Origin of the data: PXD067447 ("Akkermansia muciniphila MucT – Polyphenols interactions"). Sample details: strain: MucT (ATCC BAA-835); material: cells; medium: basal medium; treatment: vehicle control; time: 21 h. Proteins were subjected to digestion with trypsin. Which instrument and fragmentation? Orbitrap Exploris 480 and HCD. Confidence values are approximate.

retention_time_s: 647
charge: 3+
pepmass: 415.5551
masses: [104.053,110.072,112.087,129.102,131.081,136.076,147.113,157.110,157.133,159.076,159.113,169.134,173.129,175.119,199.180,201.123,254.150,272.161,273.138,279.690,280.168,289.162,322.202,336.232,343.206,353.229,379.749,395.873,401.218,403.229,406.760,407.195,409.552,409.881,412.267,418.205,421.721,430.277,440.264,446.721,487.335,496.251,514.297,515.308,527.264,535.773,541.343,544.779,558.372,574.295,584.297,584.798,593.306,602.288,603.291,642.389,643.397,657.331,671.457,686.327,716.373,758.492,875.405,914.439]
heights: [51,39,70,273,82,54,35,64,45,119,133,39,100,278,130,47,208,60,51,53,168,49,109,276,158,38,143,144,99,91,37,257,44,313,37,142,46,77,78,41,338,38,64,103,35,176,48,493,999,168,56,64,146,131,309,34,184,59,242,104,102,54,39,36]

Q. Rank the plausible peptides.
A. RPVSMDRLDR
Est. probability: 99%

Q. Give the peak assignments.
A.
y1+ 175.119
y3+ 403.229
y4++ 280.168
y7++ 446.721
y8++ 496.251
y9++ 544.779
b3+ 353.229
b4+ 440.264
b6+ 686.327
b7++ 421.721
b9++ 535.773
y1-H2O+ 157.110
y5-NH3+ 657.331
y7-NH3+ 875.405
b9-NH3++ 527.264
a4+ 412.267
prec-H2O+++ 409.552
prec-NH3+++ 409.881
M immonium 104.053
R-NH3 immonium 112.087
Further peaks fit a co-eluting peptide: ASIAALRK/2 at m/z 415.27, with y1+ 147.113, b2+ 159.076, b3+ 272.161, y4+ 487.335, y5+ 558.372, y6+ 671.457, y7+ 758.492